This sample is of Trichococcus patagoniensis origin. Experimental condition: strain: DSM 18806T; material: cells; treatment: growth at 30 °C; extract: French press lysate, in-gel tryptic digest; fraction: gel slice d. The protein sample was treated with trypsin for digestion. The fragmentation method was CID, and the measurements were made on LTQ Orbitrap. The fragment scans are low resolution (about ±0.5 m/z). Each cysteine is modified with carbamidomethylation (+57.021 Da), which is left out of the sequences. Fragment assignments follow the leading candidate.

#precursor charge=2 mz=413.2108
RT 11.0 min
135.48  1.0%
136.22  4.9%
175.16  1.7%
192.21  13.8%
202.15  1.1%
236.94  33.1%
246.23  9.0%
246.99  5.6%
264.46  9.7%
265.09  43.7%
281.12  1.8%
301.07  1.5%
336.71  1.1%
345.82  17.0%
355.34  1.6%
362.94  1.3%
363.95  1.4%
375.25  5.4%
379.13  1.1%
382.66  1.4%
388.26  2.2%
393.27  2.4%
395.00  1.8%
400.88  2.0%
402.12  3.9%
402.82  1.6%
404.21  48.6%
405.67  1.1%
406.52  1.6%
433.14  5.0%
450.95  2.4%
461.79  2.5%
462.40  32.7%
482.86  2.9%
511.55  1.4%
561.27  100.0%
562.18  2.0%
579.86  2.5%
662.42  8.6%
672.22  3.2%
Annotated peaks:
a2	236.94
y2	246.23
b2	265.09
y3	375.25
prec-18^2	404.21
b4-18	433.14
y4	462.40
y5	561.27
y6	662.42
Possible sequences:
1. YTVSEAR (confident)
Elemental formula: C35H56N10O13
Precursor mass error: +5.1 ppm
Explained intensity: 74%
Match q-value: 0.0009
Organism: Trichococcus patagoniensis
Observed mass: 824.407 Da
Residues whose order the peaks leave open: A6-R7